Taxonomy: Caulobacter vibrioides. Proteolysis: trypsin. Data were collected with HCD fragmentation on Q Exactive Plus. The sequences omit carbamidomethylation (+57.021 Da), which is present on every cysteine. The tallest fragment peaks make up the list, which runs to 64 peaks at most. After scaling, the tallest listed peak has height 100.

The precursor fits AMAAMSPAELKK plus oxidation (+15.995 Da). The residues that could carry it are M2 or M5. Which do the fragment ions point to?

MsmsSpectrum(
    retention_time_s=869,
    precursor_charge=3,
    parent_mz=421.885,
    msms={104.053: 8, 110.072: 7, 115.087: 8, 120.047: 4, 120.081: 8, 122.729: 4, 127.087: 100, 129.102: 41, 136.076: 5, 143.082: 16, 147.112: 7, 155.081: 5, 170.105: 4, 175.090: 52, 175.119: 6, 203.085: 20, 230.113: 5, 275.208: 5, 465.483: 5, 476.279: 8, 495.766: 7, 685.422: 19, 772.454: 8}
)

The location is M5: AMAAM[Oxidation]SPAELKK. M5 accounts for b2 at 203.085 and y9^2+ at 495.766, which M2 cannot do.

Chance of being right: 99%
Fragment matches:
imm. M	104.053
y1-18	129.102
y1	147.112
a2	175.090
b2	203.085
y2	275.208
y9^2+	495.766
y6	685.422
y7	772.454